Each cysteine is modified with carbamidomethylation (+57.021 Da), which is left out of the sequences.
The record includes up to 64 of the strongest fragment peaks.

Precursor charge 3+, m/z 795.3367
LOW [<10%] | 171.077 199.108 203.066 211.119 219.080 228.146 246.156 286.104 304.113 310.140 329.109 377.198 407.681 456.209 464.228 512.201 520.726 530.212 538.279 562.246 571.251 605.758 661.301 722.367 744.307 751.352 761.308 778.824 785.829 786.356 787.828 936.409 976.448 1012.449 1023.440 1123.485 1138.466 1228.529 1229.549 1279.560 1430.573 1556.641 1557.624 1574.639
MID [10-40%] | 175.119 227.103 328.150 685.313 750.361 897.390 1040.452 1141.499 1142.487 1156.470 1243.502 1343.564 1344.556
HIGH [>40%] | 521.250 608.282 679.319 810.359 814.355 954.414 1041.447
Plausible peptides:
1. ARFYM(+15.99)EPETSDSGSMASGSMAR: secure, 99%
Modifications: oxidation on M5
Theoretical neutral mass: 2382.9879 Da
Error: +0.2 ppm
Explained intensity: 95%
Labelled peaks:
ion	m/z
y1	175.119
y2	246.156
y3	377.198
y4	464.228
y5	521.250
y6	608.282
y7	679.319
y8	810.359
y9	897.390
y10	954.414
y11	1041.447
y12	1156.470
y13	1243.502
y14	1344.556
y16 2+	785.829
b2	228.146
b4	538.279
b5	685.313
b6	814.355
b6 2+	407.681
b7 2+	456.209
b8	1040.452
b8 2+	520.726
b9	1141.499
b9 2+	571.251
b10	1228.529
b11	1343.564
b12	1430.573
b13 2+	744.307
b14	1574.639
b14 2+	787.828
y7-H2O	661.301
y10-H2O	936.409
y12-H2O	1138.466
b2-NH3	211.119
b6-CH4SO	750.361
b8-CH4SO	976.448
b9-H2O	1123.485
b9-H2O 2+	562.246
b10-H2O 2+	605.758
b11-CH4SO	1279.560
b14-H2O	1556.641
b14-NH3	1557.624
b14-H2O 2+	778.824
a6	786.356
a8	1012.449
internal EP-CO	199.108
internal SD	203.066
internal SM	219.080
internal EP	227.103
internal TSD-H2O	286.104
internal TSD	304.113
internal PET-H2O	310.140
internal PET	328.150
internal PETSD	530.212

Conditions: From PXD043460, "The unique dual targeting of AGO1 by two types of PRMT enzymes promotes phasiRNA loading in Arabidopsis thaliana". Organism: Arabidopsis thaliana. The study examines arginine methylation of the Arabidopsis silencing effector AGO1 and the PRMT enzymes responsible. An AGO1 protein band excised from SDS-PAGE was digested and analysed by LC-MS/MS to map symmetric and asymmetric arginine dimethylation sites. Conditions of this sample: extract: in-gel trypsin digest. Protease used: trypsin. Note that the instrument was Q Exactive.